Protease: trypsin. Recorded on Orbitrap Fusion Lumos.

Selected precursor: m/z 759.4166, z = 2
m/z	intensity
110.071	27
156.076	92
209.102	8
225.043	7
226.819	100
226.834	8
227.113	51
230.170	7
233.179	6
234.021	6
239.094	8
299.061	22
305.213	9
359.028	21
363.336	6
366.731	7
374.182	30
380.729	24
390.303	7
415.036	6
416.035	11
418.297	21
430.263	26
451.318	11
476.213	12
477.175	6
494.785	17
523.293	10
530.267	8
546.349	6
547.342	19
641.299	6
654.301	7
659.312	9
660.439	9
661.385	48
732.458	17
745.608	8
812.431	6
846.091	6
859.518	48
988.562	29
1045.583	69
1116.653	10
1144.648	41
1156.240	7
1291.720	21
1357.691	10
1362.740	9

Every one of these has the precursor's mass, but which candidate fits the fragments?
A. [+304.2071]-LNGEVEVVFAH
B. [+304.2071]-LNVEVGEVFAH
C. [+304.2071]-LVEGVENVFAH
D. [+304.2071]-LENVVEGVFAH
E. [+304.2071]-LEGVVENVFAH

[+304.2071]-LENVVEGVFAH (D). Tally of matched b and y ions: 8 for A, 10 for B, 8 for C, 13 for D and 9 for E.

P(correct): 0.99
Explained peaks: 156.076 = y1 | 227.113 = y2 | 374.182 = y3 | 530.267 = y5 | 659.312 = y6 | 418.297 = b1 | 547.342 = b2 | 661.385 = b3 | 859.518 = b5 | 988.562 = b6 | 1045.583 = b7 | 1144.648 = b8 | 1291.720 = b9 | 209.102 = y2-H2O | 641.299 = y6-H2O | 390.303 = a1 | 1116.653 = a8 | 110.071 = H immonium | 305.213 = whole tag